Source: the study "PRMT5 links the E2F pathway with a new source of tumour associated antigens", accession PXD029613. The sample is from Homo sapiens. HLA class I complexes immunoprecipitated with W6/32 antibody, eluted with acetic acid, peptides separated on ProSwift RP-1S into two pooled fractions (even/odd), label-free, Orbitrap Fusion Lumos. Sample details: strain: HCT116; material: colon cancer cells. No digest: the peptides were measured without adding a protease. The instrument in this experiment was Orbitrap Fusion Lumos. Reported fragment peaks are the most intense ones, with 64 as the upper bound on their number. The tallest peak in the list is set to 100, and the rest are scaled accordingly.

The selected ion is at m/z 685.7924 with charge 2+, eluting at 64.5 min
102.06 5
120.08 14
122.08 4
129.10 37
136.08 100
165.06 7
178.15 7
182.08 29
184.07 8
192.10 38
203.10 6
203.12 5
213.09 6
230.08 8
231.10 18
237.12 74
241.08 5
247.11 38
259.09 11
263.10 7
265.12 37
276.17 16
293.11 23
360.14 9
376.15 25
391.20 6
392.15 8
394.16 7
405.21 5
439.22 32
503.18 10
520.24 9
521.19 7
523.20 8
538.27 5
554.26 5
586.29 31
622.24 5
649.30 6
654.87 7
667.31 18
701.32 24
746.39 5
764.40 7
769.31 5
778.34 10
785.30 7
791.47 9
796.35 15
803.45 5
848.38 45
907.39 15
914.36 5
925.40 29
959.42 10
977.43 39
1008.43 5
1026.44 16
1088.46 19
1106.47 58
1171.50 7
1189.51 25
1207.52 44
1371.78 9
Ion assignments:
| m/z | ion |
|---|---|
| 136.08 | immonium Y |
| 237.12 | a2 |
| 1106.47 | y8 |
| 848.38 | y6 |
| 1207.52 | y9 |
| 977.43 | y7 |
| 247.11 | b2-H2O |
| 265.12 | b2 |
| 439.22 | y3 |
| 586.29 | y4 |
| 182.08 | y1 |
| 1189.51 | b9 |
| 376.15 | b3-H2O |
| 701.32 | y5 |
| 293.11 | y2-H2O |
| 1088.46 | y8-H2O |
| 231.10 | int. TE |
| 276.17 | int. FK |
| 120.08 | immonium F |
| 259.09 | int. EE |
| 959.42 | y7-H2O |
| 360.14 | int. TEE |
| 520.24 | int. DFKE |
| 523.20 | b4 |
| 392.15 | int. EFD |
| 263.10 | int. FD |
| 521.19 | int. EEFD |
| 394.16 | b3 |
| 1171.50 | b9-H2O |
| 785.30 | b6 |
| 203.10 | int. TE-CO |
| 391.20 | int. DFK |
| 213.09 | int. TE-H2O |
| 241.08 | int. EE-H2O |
| 405.21 | int. FKE |
| 102.06 | immonium E |
| 538.27 | int. FDFK |
| 914.36 | b7-H2O |
Candidates, best first: {"YTEEFDFKEY": "99%"}
Explained intensity: 74% | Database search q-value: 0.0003 | Source protein: Terminal uridylyltransferase 4 (TUT4, Q5TAX3) | Location: 1196-1205 | Measured neutral mass: 1369.570 Da | Residues the ladder does not order: K8-E9